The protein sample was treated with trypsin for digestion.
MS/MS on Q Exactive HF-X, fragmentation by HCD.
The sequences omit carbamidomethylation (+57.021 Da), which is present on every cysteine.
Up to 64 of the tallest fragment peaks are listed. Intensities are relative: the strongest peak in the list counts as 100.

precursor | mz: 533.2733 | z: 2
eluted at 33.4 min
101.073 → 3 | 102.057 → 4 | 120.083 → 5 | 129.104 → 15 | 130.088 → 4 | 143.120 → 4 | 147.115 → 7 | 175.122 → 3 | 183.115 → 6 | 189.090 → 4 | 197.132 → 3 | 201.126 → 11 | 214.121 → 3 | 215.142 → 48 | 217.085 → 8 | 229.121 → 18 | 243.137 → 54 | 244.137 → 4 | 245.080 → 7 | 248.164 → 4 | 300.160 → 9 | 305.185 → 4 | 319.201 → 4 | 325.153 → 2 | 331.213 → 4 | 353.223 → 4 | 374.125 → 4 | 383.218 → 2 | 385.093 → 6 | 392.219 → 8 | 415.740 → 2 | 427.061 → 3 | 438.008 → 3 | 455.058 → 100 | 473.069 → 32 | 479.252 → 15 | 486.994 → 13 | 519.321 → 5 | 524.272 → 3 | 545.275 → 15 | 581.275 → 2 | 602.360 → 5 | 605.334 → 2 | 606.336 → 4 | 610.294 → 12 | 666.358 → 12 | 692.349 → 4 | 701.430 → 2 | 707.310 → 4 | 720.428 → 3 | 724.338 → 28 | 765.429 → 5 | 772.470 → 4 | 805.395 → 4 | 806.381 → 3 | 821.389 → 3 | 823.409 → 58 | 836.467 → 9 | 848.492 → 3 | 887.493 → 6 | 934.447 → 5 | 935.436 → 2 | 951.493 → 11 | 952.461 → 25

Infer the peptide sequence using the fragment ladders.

For the precursor at m/z 533.2733 in charge state 2+, the neutral mass is 1064.532 Da.

In the y series, reading runs from the C-terminus and begins at water plus a proton (19.018):
y1 147.115: +128.097 = K
y2 248.164: +101.049 = T
y3 305.185: +57.021 = G
y4 392.219: +87.034 = S
y5 479.252: +87.033 = S
y6 610.294: +131.042 = M
y7 724.338: +114.044 = N
y8 823.409: +99.071 = V
y9 952.461: +129.052 = E
From the final y ion to the whole peptide (MH+): 113.08 = L/I

Result: IEVNMSSGTK, 1064.517 Da (calculated). Note that the steps do not separate L from I.

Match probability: 99%
Peaks accounted for:
ion	m/z
Imm-E	102.057
y1-H2O	129.104
y1-NH3	130.088
y1	147.115
a2	215.142
b2	243.137
y2	248.164
y3	305.185
y4	392.219
y5	479.252
parent-H2O^2	524.272
y6	610.294
y7-NH3	707.310
y7	724.338
y8-H2O	805.395
y8-NH3	806.381
y8	823.409
y9-H2O	934.447
y9	952.461